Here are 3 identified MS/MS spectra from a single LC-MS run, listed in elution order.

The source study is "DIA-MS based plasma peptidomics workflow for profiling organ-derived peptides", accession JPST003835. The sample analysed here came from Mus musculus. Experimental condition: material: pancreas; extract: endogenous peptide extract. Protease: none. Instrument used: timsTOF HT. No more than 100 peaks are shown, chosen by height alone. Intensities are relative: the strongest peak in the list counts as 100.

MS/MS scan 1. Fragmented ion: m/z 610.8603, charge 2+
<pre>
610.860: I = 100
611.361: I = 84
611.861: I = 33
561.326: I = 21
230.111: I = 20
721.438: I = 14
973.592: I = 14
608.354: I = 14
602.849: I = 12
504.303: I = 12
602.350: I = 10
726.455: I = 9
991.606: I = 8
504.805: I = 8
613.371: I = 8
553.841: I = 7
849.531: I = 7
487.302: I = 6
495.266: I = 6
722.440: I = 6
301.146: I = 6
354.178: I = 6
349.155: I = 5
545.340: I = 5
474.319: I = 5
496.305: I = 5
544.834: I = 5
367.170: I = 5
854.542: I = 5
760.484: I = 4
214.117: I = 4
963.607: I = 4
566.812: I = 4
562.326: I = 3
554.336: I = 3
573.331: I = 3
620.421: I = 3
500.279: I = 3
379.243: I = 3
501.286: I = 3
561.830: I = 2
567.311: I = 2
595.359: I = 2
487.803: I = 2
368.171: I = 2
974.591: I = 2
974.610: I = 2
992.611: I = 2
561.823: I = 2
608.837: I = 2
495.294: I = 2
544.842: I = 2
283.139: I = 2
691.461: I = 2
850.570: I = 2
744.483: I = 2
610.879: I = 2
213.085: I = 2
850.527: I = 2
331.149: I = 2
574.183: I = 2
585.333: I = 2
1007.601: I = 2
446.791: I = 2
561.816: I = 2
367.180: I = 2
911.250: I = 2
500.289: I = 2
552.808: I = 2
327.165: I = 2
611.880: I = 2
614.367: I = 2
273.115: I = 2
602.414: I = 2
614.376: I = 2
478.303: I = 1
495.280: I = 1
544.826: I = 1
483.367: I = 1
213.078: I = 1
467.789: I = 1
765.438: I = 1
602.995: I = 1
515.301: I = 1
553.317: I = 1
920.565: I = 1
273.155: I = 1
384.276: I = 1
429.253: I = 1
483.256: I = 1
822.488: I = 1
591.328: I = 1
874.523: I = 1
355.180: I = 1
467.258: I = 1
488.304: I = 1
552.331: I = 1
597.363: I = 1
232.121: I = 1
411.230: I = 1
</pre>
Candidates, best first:
1. VNSAKIIKHPN, very strong, 99%
Modified residues: none
Theoretical neutral mass: 1219.7037 Da
Precursor error: +1.9 ppm
Precursor neutral mass: 1219.706 Da
Annotation: y2-NH3 213.09; b2 214.12; y2 230.11; a3 273.16; b3-H2O 283.14; b3 301.15; b4-H2O 354.18; b4-H2O M+1 355.18; y3 367.17; y3 M+1 368.17; int(IKH) 379.24; b5-NH3 483.26; int(KIIK) 483.37; b9-H2O^2 487.30; b9-H2O^2 M+1 487.80; b9-H2O^2 M+2 488.30; y4 495.27; y9-H2O^2 495.29; b9^2 496.31; b5 500.28; y9^2 504.30; y9^2 M+1 504.81; b10^2 544.83; b10^2 M+1 545.34; y10-NH3^2 552.81; y10^2 561.33; y10^2 M+1 561.82; y10^2 M+1 561.83; y5-NH3 591.33; b6-H2O 595.36; precursor-NH3^2 602.35; precursor-NH3^2 M+1 602.85; y5 608.35; precursor^2 610.86; precursor^2 M+1 611.36; precursor^2 M+2 611.86; b6 613.37; b6 M+1 614.38; y6 721.44; y6 M+1 722.44; b7 726.46; y7 849.53; y7 M+1 850.53; b8 854.54; y8 920.57; a9 963.61; b9-H2O 973.59; b9-H2O M+1 974.59; b9 991.61; b9 M+1 992.61; y9 1007.60

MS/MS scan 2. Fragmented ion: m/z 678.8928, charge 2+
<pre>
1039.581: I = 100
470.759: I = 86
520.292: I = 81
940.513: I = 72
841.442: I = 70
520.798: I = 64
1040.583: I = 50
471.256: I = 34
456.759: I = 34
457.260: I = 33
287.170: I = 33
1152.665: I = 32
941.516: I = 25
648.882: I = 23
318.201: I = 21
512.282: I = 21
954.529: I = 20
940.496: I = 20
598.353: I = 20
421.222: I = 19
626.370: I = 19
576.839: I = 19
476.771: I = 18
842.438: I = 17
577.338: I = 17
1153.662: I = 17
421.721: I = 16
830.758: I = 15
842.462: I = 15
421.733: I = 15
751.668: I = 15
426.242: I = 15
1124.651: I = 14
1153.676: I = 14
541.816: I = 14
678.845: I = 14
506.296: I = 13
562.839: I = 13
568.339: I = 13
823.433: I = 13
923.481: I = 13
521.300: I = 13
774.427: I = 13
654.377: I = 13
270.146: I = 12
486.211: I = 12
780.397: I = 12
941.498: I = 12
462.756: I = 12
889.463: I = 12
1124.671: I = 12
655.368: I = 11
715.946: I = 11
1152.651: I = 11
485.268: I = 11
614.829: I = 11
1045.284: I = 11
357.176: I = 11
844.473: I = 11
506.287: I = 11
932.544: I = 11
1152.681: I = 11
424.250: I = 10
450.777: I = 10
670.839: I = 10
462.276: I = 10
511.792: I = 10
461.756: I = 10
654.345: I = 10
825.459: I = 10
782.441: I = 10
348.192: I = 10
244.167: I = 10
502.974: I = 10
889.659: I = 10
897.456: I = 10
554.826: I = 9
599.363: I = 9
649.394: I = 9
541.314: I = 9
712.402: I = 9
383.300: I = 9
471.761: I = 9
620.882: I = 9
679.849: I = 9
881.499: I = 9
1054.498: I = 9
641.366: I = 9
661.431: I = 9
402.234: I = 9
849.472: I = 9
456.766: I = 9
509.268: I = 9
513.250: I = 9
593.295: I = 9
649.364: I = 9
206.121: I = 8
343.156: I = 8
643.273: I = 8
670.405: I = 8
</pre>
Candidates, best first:
1. ASKPTLNEVVIVS, very strong, 99%
Modified residues: none
Theoretical neutral mass: 1355.7660 Da
Precursor error: +3.7 ppm
Protein match: Acetyl-CoA acetyltransferase, mitochondrial (Acat1, Q8QZT1)
Precursor neutral mass: 1355.771 Da
Annotation: b3-NH3 270.15; b3 287.17; y3 318.20; b7-NH3^2 348.19; int(LNE) 357.18; b8^2 421.22; b8^2 M+1 421.72; b9-H2O^2 461.76; b9^2 470.76; b9^2 M+1 471.26; b9^2 M+2 471.76; b5 485.27; b10^2 520.29; b10^2 M+1 520.80; b10^2 M+2 521.30; b11^2 576.84; b11^2 M+1 577.34; b6 598.35; b12^2 626.37; int(PTLNEV) 654.35; b7 712.40; b8-H2O 823.43; b8 841.44; b8 M+1 842.44; b9-NH3 923.48; b9 940.51; b9 M+1 941.52; b10 1039.58; b10 M+1 1040.58; a11 1124.67; b11 1152.67; b11 M+1 1153.66; b11 M+1 1153.68

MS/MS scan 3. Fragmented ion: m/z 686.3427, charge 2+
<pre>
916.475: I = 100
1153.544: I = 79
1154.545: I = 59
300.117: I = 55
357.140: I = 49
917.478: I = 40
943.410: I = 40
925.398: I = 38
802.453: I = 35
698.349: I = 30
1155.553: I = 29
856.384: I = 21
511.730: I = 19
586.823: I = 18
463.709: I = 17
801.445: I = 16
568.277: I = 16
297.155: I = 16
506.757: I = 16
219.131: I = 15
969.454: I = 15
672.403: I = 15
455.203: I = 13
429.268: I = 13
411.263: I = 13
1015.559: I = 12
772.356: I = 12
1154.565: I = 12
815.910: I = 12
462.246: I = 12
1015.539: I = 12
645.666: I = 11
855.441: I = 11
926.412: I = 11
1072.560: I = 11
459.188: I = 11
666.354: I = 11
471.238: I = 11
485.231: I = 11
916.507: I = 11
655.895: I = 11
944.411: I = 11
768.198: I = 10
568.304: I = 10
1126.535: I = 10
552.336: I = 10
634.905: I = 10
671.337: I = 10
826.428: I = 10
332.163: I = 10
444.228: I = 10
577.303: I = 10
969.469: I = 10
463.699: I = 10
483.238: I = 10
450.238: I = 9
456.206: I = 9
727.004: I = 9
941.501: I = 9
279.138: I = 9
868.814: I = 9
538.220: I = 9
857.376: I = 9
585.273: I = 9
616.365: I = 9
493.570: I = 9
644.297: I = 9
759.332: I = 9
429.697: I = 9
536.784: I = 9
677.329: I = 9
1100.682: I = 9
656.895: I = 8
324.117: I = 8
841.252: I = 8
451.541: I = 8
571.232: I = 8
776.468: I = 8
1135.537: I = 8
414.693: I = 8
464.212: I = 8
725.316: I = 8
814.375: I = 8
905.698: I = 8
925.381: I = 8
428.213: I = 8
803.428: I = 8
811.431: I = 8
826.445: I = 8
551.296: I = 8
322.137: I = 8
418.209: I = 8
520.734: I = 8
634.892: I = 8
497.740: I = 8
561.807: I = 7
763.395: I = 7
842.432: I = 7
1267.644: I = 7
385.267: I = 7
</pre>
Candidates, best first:
1. (+42.01)-AADGVDERSPLLS, very strong, 99%
Modified residues: acetylation on the N-terminus
Theoretical neutral mass: 1370.6678 Da
Precursor error: +2.2 ppm
Protein match: Type 2 phosphatidylinositol 4,5-bisphosphate 4-phosphatase (Pip4p2, Q9CZX7)
Precursor neutral mass: 1370.671 Da
Annotation: y2 219.13; b3 300.12; b4 357.14; y4-H2O 411.26; y4 429.27; b9-NH3^2 463.70; b10-H2O^2 511.73; b10^2 520.73; y10^2 536.78; b11-H2O^2 568.28; b6 571.23; y6 672.40; precursor-H2O^2 677.33; y7 801.45; b8 856.38; y8 916.48; y8 M+1 917.48; b9-H2O 925.40; b9 943.41; b9 M+1 944.41; y9 1015.54; y10 1072.56; b11-H2O 1135.54; b11 1153.54; b11 M+1 1154.55; b11 M+2 1155.55